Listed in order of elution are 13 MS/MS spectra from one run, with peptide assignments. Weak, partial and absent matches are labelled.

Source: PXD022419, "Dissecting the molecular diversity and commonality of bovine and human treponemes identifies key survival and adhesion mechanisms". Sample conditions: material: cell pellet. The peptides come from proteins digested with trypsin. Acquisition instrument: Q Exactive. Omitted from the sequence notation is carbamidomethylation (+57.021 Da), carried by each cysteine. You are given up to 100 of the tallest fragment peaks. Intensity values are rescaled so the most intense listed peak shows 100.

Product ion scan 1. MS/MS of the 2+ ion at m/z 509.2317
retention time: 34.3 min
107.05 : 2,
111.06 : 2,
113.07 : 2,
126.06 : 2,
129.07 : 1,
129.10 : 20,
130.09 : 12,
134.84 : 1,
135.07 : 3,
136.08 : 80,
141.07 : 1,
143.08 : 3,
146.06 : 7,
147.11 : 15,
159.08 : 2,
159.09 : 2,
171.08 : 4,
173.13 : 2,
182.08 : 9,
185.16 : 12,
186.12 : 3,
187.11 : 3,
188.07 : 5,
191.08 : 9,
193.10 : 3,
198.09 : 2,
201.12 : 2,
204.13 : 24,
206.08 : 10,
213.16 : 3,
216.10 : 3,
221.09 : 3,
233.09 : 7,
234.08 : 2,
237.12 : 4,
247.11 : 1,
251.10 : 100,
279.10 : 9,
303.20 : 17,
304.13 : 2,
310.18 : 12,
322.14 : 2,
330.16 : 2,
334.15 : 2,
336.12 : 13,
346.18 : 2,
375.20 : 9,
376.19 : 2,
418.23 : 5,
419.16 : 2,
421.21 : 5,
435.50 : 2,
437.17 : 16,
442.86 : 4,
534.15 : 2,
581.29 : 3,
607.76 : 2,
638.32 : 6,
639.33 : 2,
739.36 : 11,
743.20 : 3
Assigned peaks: y1-H2O = 129.10; y1-NH3 = 130.09; imm Y = 136.08; TG-H2O internal = 141.07; y1 = 147.11; TG internal = 159.08; y2-H2O = 186.12; y2-NH3 = 187.11; GY-CO internal = 193.10; y2 = 204.13; GY internal = 221.09; a2 = 251.10; b2 = 279.10; y3 = 303.20; YTG-H2O internal = 304.13; YTG internal = 322.14; GYD internal = 336.12; y4 = 418.23; b4-H2O = 419.16; b4 = 437.17; y5 = 581.29; y6 = 638.32; y7 = 739.36
Rank 1: DYTGYDVGK, probability 99%
Precursor mass error: +3.7 ppm; Bonds covered: 7 of 8; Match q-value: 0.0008

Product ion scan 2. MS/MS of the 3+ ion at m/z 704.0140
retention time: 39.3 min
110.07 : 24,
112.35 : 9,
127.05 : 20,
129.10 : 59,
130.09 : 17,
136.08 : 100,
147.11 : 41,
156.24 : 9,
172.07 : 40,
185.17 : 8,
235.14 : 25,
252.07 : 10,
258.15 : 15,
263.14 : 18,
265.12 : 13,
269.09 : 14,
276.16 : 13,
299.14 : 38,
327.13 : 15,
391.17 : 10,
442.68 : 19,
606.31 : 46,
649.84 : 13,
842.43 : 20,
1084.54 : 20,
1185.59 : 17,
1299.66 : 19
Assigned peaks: imm H = 110.07; y1-H2O = 129.10; y1-NH3 = 130.09; imm Y = 136.08; y1 = 147.11; b2 = 172.07; YV-CO internal = 235.14; y2-H2O = 258.15; YV internal = 263.14; TY internal = 265.12; b3-NH3 = 269.09; y2 = 276.16; YY-CO internal = 299.14; YY internal = 327.13; y6 = 606.31; y12++ = 649.84; y8 = 842.43; y10 = 1084.54; y11 = 1185.59
Rank 1: NGNTYYVLTNQHVTGTAEK, probability 90%
Precursor mass error: +3.5 ppm; Bonds covered: 8 of 18; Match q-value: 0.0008

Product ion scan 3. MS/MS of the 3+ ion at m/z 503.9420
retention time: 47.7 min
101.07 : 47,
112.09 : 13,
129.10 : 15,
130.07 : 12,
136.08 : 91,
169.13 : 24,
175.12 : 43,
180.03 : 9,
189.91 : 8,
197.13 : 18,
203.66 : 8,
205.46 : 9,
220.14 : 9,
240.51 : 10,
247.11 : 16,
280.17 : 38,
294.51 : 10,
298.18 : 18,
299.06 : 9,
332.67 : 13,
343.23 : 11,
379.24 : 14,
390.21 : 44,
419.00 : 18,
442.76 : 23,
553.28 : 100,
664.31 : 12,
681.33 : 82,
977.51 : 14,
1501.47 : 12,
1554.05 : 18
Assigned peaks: imm Q = 101.07; imm R-NH3 = 112.09; imm Y = 136.08; a2 = 169.13; y1 = 175.12; b2 = 197.13; PVT-H2O internal = 280.17; PVT internal = 298.18; b4-H2O = 379.24; y3 = 390.21; y4 = 553.28; y5-NH3 = 664.31; y5 = 681.33
Rank 1: VPVTVYAVQYSQR, probability 85%
Precursor mass error: +3.6 ppm; Bonds covered: 5 of 12; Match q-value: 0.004

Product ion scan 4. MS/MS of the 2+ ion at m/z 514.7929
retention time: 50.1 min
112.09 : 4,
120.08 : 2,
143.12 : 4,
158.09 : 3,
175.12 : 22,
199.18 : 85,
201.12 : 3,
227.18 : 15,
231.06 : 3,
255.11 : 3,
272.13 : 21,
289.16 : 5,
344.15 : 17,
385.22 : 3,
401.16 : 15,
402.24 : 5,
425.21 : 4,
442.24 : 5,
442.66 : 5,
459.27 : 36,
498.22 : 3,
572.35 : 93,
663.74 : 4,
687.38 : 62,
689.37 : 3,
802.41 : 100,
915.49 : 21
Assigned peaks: imm R-NH3 = 112.09; y1-NH3 = 158.09; y1 = 175.12; a2 = 199.18; b2 = 227.18; DD internal = 231.06; y2-NH3 = 272.13; y2 = 289.16; LDD internal = 344.15; y3-NH3 = 385.22; DDLG internal = 401.16; y3 = 402.24; y4-NH3 = 442.24; y4 = 459.27; y5 = 572.35; y6 = 687.38; y7 = 802.41; y8 = 915.49
Rank 1: LLDDLGINR, probability 99%
Precursor mass error: +4.9 ppm; Bonds covered: 8 of 8; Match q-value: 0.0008

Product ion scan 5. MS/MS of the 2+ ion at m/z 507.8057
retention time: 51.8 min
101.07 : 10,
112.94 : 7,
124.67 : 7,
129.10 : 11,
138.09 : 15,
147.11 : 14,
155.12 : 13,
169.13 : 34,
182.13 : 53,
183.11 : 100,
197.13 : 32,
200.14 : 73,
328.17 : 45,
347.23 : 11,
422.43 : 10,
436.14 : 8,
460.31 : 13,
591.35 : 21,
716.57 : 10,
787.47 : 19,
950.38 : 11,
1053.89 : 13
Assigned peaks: a1 = 101.07; y1-H2O = 129.10; y1 = 147.11; a2 = 200.14; PVM internal = 328.17; y3 = 347.23; y4 = 460.31; y5 = 591.35; y7 = 787.47
Rank 1: QVPVMLSLK, probability 99%
Precursor mass error: +2.5 ppm; Bonds covered: 5 of 8; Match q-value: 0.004

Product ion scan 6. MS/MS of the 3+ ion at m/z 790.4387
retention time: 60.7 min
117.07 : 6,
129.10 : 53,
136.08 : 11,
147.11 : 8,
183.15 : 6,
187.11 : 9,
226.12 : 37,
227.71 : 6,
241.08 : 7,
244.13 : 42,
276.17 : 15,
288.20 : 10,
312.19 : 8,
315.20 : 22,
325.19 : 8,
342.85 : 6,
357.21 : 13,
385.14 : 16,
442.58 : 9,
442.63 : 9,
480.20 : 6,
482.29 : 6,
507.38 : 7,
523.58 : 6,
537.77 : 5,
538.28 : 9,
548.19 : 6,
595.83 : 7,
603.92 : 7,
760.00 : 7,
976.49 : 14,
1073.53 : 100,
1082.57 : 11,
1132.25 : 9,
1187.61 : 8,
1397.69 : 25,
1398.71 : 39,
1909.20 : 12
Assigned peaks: imm Y = 136.08; b2 = 187.11; b3-H2O = 226.12; b3 = 244.13; FK internal = 276.17; y2 = 288.20; b4-H2O = 325.19; SGVL internal = 357.21; y8 = 976.49; y9 = 1073.53
Rank 1: VSGVLIQFKPINPPNYNAELR, probability 90%
Precursor mass error: +1.7 ppm; Bonds covered: 5 of 20; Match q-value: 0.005

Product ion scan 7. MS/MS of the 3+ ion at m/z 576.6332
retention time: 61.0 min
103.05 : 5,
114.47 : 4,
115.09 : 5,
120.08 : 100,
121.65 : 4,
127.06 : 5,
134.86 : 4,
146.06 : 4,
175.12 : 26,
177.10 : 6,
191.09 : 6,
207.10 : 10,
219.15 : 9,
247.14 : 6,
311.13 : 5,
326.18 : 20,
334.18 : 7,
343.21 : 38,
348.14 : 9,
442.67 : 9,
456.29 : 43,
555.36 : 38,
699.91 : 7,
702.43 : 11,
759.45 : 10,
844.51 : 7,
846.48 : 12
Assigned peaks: imm F = 120.08; y1 = 175.12; a2 = 191.09; FV-CO internal = 219.15; FV internal = 247.14; y3-NH3 = 326.18; SFV internal = 334.18; y3 = 343.21; b3-H2O = 348.14; y4 = 456.29; y5 = 555.36; y6 = 702.43; y7 = 759.45; y8 = 846.48
Rank 1: MSFVAASSTSGFVIPAR, probability 90%
Precursor mass error: +3.8 ppm; Bonds covered: 7 of 16; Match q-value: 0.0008

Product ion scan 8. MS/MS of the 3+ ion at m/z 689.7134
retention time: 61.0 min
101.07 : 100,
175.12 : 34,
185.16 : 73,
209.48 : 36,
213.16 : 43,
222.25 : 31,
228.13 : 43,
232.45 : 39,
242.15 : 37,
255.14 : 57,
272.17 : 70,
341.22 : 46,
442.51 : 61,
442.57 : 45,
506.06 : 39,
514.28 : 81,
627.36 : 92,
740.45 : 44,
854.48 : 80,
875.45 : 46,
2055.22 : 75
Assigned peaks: imm Q = 101.07; y1 = 175.12; a2 = 185.16; b2 = 213.16; VQ internal = 228.13; QL internal = 242.15; y2-NH3 = 255.14; y2 = 272.17; b3 = 341.22; y4 = 514.28; y5 = 627.36; y6 = 740.45; y7 = 854.48
Rank 1: IVQLSGATNDTLNLLQNPR, probability 90%
Precursor mass error: +3.1 ppm; Bonds covered: 8 of 18; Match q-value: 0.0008

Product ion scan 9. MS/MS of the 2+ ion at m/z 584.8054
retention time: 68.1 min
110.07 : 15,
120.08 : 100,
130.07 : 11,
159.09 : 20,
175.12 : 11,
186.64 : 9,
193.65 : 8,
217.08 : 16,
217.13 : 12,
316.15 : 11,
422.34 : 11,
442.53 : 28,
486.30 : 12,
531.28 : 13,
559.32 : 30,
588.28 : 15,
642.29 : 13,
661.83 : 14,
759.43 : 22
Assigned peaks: imm F = 120.08; y1 = 175.12; y5 = 559.32; y7 = 759.43
Rank 1: FDFSLLEAAR, probability 90%
Precursor mass error: +3.3 ppm; Bonds covered: 3 of 9; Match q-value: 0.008

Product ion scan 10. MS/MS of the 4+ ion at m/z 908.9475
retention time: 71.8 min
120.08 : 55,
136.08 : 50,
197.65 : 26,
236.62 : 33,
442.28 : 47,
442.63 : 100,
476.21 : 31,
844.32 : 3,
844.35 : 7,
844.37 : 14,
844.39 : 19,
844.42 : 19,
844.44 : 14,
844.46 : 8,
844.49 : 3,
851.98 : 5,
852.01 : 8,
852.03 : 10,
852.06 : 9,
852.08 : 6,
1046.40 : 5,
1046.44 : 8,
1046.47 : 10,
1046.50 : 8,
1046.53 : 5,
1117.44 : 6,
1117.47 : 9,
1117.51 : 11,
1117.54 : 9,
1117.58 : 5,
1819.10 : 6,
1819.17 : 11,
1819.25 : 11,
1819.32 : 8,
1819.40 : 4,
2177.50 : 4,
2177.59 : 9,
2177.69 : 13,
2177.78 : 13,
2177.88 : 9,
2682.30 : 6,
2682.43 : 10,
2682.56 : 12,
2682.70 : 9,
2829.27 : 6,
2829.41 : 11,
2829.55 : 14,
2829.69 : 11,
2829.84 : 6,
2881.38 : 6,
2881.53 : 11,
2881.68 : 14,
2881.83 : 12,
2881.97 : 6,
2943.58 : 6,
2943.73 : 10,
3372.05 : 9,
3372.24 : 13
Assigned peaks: imm F = 120.08; imm Y = 136.08; y4 = 442.28; y8 = 844.42; y10 = 1046.47; y11 = 1117.51; b25-NH3 = 2829.41
Rank 1: FDYQFITPQRPYFILANATTQASDGANCPAVR, probability 60%

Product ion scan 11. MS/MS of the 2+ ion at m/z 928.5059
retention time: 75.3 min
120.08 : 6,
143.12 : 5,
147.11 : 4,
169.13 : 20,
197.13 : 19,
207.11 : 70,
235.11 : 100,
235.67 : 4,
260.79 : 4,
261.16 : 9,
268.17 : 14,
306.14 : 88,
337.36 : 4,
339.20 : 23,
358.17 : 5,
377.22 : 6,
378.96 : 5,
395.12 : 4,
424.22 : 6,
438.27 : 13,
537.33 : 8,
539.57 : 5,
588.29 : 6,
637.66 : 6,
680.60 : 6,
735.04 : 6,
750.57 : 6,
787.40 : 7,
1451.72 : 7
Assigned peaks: imm F = 120.08; y1 = 147.11; VP-CO internal = 169.13; VP internal = 197.13; a2 = 207.11; b2 = 235.11; y2 = 261.16; AVP internal = 268.17; b3 = 306.14; PVAA internal = 339.20; y3 = 424.22; PVAAV internal = 438.27; y6 = 787.40
Rank 1: SFAVPVAAVVQSIYYNK, probability 90%
Precursor mass error: +5.0 ppm; Bonds covered: 6 of 16; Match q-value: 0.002

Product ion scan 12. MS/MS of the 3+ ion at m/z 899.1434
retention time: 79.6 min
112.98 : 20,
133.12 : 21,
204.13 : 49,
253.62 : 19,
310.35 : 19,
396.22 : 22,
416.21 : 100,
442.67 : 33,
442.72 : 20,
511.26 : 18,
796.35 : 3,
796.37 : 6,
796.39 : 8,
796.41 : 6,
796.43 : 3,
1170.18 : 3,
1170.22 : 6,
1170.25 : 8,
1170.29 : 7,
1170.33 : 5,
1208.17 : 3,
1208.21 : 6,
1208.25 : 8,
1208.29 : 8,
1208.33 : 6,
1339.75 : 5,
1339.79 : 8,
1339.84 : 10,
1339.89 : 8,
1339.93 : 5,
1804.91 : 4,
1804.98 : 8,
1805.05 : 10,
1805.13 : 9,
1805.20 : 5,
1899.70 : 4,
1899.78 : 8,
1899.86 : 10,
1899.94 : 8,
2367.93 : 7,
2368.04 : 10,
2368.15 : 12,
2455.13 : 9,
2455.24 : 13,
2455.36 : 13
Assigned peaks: y2 = 204.13; b4 = 396.22; y4 = 416.21; b5 = 511.26; b7 = 796.39
Rank 1: (pyro)-QVGKDVWVVGVVVNQYNEGLLPDGK, probability 60%

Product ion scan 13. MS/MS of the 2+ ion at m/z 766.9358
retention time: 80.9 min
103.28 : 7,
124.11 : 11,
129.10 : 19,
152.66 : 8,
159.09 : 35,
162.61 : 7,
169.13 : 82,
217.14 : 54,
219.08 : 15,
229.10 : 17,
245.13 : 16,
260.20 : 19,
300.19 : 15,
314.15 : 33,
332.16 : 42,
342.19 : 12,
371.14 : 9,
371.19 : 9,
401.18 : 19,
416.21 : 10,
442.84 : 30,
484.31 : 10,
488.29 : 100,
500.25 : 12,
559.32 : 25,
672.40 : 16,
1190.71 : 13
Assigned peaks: y1-H2O = 129.10; a2 = 217.14; MS internal = 219.08; PM internal = 229.10; b2 = 245.13; y2 = 260.20; VSL internal = 300.19; b3-H2O = 314.15; b3 = 332.16; PML internal = 342.19; y4 = 488.29; y5 = 559.32; y6 = 672.40
Rank 1: LMSMVSLVIAPMLK, probability 90%
Precursor mass error: +2.0 ppm; Bonds covered: 6 of 13; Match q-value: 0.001